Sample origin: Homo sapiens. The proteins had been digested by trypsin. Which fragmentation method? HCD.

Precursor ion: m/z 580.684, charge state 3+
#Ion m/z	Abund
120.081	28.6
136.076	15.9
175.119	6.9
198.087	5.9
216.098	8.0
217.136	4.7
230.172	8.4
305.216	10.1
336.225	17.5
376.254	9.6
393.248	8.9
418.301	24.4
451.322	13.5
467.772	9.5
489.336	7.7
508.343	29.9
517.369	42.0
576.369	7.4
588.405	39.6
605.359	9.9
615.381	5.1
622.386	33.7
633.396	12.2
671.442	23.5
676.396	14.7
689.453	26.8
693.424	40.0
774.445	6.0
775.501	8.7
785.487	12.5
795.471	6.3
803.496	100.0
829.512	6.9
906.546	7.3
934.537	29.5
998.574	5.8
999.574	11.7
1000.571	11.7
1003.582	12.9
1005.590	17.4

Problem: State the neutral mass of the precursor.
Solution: 1739.030 Da, obtained as 3 × (m/z − 1.00728).

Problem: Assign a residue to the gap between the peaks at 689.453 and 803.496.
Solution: Observed 114.043, residue mass 114.043, matched to asparagine (N).

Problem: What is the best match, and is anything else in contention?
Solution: [TMTpro]-LVATNMIANGK[TMTpro]
Est. probability: 99%

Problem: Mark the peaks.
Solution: y1 = 451.322, y2 = 508.343, y3 = 622.386, y4 = 693.424, b1 = 418.301, b2 = 517.369, b3 = 588.405, b4 = 689.453, b5 = 803.496, b6 = 934.537, y3-NH3 = 605.359, y4-NH3 = 676.396, b4-H2O = 671.442, b5-H2O = 785.487, a5 = 775.501, a6 = 906.546, internal TN-H2O = 198.087, internal TN = 216.098, whole tag = 305.216

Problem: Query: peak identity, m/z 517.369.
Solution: m/z 517.369 is labelled b2, which refers to the first 2 residues (LV), charge 1+.

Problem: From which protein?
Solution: WD repeat-containing protein 11 (WDR11, Q9BZH6), residues 1052 to 1062.

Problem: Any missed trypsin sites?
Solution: No.